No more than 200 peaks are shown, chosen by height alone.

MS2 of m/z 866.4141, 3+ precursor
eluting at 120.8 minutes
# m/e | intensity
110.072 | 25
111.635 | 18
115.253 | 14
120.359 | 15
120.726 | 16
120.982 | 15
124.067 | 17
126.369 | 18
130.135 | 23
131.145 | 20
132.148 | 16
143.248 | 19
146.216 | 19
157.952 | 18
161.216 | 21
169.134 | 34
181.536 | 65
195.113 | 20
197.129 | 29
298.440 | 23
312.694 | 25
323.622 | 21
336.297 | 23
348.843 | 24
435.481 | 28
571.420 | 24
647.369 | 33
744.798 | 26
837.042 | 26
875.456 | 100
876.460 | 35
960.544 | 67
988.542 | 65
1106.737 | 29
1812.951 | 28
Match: (tmtpro)-LNDNGGLPPVSVDTEESHDSNP
Match confidence: 0.60
Runners-up: another sequence or form (prob. 0.40)
Measured neutral mass: 2596.220 Da
Explained peaks: b3 (647.37), b6 (875.46), b7 (988.54), b15 (1812.95), a7 (960.54), immonium H (110.07), tag reporter (130.14), tag reporter (131.15), tag reporter (132.15), b6 13C (876.46)

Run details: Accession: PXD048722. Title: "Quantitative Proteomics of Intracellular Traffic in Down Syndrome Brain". The sample material stems from Mus musculus. Sample conditions: strain: Ts65Dn x B6C3F1 offspring; material: cerebral cortex synaptic fraction; extract: Triton-insoluble synaptic fraction. The protein sample was treated with trypsin for digestion. The experiment used Orbitrap Fusion as its mass spectrometer.